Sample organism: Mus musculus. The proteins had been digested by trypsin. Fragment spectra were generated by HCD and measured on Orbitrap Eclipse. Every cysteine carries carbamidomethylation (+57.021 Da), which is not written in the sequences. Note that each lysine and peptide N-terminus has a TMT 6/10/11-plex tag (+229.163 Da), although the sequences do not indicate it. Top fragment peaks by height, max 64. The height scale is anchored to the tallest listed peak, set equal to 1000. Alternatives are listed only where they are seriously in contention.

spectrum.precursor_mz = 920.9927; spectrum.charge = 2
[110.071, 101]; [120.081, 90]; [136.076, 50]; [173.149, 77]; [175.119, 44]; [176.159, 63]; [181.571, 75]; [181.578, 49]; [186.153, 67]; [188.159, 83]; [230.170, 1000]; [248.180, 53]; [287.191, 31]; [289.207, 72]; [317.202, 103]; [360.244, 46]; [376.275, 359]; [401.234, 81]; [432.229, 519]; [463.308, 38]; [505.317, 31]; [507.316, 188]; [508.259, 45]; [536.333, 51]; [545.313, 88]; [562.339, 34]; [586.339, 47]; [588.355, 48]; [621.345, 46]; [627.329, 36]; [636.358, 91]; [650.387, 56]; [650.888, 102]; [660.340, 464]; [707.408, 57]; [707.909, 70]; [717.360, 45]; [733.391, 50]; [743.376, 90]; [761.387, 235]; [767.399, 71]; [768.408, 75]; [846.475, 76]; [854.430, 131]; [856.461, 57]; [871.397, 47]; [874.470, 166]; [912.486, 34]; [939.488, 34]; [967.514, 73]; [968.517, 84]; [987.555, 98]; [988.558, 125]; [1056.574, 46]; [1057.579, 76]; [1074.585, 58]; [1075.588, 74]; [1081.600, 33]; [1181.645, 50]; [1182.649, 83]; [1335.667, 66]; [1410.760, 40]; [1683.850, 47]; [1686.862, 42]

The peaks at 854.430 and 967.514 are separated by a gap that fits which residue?
The match is leucine or isoleucine (L/I): gap 113.084, residue mass 113.084.

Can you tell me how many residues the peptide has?
A total of 12 residues.

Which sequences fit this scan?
{"SDLDTLLSMEMK": "99%"}

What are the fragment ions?
tag ion	230.170
b2	432.229
b4	660.340
y1	376.275
b5	761.387
y2	507.316
b6	874.470
y5	854.430
b1	317.202
b7	987.555
y3	636.358
b5-H2O	743.376
b3	545.313
y6+i	968.517
a6	846.475
b8+i	1075.588
y6	967.514
a1	289.207
y4	767.399
b8	1074.585
b6-H2O	856.461
a5	733.391
y8	1181.645
b8-H2O	1056.574
p-NH3(2+)	912.486